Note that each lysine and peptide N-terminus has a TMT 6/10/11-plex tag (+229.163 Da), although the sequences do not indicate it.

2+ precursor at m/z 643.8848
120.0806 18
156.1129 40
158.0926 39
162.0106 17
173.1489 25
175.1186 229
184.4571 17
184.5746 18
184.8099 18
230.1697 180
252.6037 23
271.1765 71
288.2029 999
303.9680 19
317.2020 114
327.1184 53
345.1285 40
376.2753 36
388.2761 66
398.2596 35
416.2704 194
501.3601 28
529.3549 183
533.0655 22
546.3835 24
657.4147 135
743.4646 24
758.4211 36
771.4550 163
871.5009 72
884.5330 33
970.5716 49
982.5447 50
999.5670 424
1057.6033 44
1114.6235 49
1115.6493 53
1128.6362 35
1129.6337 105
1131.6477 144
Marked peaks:
175.1186  y1 +R
288.2029  y2 +L
758.4211  y6
871.5009  y7 +L
970.5716  y8 +V
317.2020  b1 +S
416.2704  b2 +V
529.3549  b3 +L
657.4147  b4 +Q
771.4550  b5 +N
884.5330  b6 +L
999.5670  b7 +D
158.0926  y1-NH3
271.1765  y2-NH3
398.2596  b2-H2O
982.5447  b7-NH3
388.2761  a2
501.3601  a3
743.4646  a5
230.1697  whole tag
Peptide: SVLQNLDLR [0.99]
Precursor error: -0.5 ppm; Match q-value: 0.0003; Protein: Dedicator of cytokinesis 5 (DOCK5, A0A8C0Z341); Location: 203-211; Organism: Canis lupus; Neutral mass: 1285.755 Da; Order not fixed by the main ion series: none

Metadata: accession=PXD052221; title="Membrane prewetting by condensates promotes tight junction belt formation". Sample origin: Canis lupus familiaris. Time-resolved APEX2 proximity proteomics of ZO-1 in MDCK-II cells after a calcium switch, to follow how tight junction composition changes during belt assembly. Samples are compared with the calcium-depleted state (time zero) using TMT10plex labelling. Experimental condition: strain: MDCK-II. Proteins were cut into peptides with trypsin. Measurements were performed with Orbitrap Fusion Lumos as the instrument.